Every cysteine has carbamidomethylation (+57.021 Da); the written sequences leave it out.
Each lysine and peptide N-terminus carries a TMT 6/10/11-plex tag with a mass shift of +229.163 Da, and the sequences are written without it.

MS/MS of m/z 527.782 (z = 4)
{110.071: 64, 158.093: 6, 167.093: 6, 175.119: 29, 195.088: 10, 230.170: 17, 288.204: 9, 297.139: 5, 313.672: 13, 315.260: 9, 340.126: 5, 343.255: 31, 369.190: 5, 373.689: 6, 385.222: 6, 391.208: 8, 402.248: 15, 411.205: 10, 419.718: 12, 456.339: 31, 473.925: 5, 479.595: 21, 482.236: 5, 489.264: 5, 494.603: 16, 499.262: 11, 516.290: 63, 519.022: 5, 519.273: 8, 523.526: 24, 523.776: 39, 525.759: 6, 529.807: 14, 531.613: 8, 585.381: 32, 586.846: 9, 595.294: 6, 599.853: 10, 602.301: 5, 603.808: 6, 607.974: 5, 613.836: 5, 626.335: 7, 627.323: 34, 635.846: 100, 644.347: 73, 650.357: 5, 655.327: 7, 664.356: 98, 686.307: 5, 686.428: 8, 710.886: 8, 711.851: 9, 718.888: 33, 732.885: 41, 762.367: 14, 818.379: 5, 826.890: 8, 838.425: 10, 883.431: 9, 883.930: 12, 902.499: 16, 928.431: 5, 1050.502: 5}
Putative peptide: LLETTDRPDGHQNNLR
Posterior probability: 0.99
Close rivals: none found
Molecular formula: C85[13C]4H147N28[15N]O30
Backbone bonds with an ion: 13 of 15
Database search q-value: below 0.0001
From protein: Importin subunit beta-1 (KPNB1, Q14974)
Location: 510-525
Taxon: Homo sapiens
Neutral mass: 2107.099 Da
Order taken from the database: T5-D6, P8-D9
Interpreted peaks:
y_1 175.119
y_2 288.204
y_3 402.248
y_4 516.290
y_5 644.347
y_6^2 391.208
y_7 838.425
y_7^2 419.718
y_9 1050.502
y_9^2 525.759
y_10^2 603.808
y_12^2 711.851
y_13^2 762.367
y_14^2 826.890
y_15^2 883.431
b_1 343.255
b_2 456.339
b_3 585.381
b_4 686.428
b_6 902.499
b_7^2 529.807
b_9^2 635.846
b_10^2 664.356
b_11^2 732.885
b_12^3 531.613
y_1-NH3 158.093
y_3-NH3 385.222
y_4-NH3 499.262
y_5-NH3 627.323
y_7-NH3^2 411.205
y_10-NH3^2 595.294
y_14-NH3^2 818.379
a_1 315.260
parent-NH3^4 523.526
internal-GH-CO 167.093
internal-GH 195.088
internal-DRP 369.190
imm(H) 110.071
tag ion 230.170
parent-NH3^4 M+1 523.776
y_15^2 M+1 883.930

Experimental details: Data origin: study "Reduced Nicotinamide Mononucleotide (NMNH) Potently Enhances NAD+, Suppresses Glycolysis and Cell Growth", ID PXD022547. Sample from Homo sapiens. The sample: material: cultured cells. Proteins were subjected to digestion with trypsin. MS instrument: Orbitrap Fusion Lumos | fragmentation: HCD.